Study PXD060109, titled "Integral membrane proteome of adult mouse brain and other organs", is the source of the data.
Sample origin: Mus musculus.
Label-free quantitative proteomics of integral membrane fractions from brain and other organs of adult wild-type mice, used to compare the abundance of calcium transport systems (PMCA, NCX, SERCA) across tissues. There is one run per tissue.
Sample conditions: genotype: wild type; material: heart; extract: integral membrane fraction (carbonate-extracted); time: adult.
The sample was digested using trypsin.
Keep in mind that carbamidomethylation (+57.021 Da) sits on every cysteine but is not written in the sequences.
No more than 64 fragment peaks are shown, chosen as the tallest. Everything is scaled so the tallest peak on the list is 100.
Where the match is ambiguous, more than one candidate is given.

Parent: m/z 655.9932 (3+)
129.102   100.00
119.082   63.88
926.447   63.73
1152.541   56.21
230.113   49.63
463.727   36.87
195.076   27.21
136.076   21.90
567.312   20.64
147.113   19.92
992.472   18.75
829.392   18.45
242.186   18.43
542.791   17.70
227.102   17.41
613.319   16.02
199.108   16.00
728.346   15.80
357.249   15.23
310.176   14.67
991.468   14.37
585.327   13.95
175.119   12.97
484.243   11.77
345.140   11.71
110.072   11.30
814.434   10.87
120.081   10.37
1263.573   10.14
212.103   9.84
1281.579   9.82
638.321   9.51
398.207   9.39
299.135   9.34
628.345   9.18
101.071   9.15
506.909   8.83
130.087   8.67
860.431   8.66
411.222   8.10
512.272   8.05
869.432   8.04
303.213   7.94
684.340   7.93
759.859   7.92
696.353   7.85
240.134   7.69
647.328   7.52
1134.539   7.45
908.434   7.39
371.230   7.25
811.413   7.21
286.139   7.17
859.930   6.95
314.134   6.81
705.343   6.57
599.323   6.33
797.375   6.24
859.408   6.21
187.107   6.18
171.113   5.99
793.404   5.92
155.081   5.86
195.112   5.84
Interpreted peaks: immonium Q 101.071, y1-H2O 129.102, y1-NH3 130.087, immonium Y 136.076, y1 147.113, int. PT-CO 171.113, int. PT 199.108, b2-H2O 212.103, int. EP 227.102, b2 230.113, int. LK 242.186, y2 310.176, int. PTD 314.134, b3 345.140, int. LKE 371.230, y3 411.222, y8++ 463.727, int. KEPE 484.243, y4 512.272, y5 613.319, y12++ 705.343, y6 728.346, y14++ 811.413, b7 814.434, y7 829.392, y15-H2O++ 859.930, y15-H2O++ isotope 860.431, y8-H2O 908.434, y8 926.447, y10-H2O 1134.539, y10 1152.541, y11-H2O 1263.573, y11 1281.579
Top candidate: TQS[+27.9949]VLKEPEPTDTTTYK
Posterior probability: 75%
Other possibilities: TQSVLK[+27.9949]EPEPTDTTTYK - 10%
The site of the modification is ambiguous.
Precursor neutral mass: 1964.958 Da